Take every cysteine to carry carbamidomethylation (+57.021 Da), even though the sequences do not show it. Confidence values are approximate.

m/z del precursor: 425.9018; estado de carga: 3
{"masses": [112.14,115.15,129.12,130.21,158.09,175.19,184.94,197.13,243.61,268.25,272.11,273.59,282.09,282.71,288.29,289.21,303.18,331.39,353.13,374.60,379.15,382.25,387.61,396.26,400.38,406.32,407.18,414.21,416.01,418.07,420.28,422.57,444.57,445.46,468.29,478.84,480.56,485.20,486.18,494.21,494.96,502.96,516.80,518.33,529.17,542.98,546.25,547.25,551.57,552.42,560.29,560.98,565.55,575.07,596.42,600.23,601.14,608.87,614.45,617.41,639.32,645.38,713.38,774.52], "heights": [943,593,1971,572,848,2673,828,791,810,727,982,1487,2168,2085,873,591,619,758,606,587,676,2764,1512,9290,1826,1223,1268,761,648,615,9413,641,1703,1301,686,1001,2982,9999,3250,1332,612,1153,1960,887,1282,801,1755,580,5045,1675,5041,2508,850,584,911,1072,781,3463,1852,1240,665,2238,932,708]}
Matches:
  RSYRVEPVNR (0.99)
Chemical formula: C54H90N20O16 | Mass error: -0.6 ppm | Cleavages seen: 8 of 9 | Residues the ladder does not order: P7-V8
Fragment matches:
129.12 a1
158.09 y1-NH3
175.19 y1
272.11 y2-NH3
379.15 a3
396.26 b6^2
407.18 b3
420.28 parent-H2O^3
468.29 y4-NH3
485.20 y4
486.18 y4 M+1
494.21 b8^2
516.80 y8^2
546.25 b4-NH3
547.25 b4-NH3 M+1
551.57 b9^2
560.29 y9^2
614.45 y5
713.38 y6

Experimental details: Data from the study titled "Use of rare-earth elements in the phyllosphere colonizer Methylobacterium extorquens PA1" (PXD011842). The biological material was derived from Methylorubrum extorquens PA1. Experimental condition: strain: PA1; material: bacterial cells; setting: in planta (Arabidopsis thaliana phyllosphere). The protein sample was treated with trypsin for digestion. The fragmentation method was HCD, and the measurements were made on Orbitrap Fusion. Fragment m/z values are accurate only to about 0.5.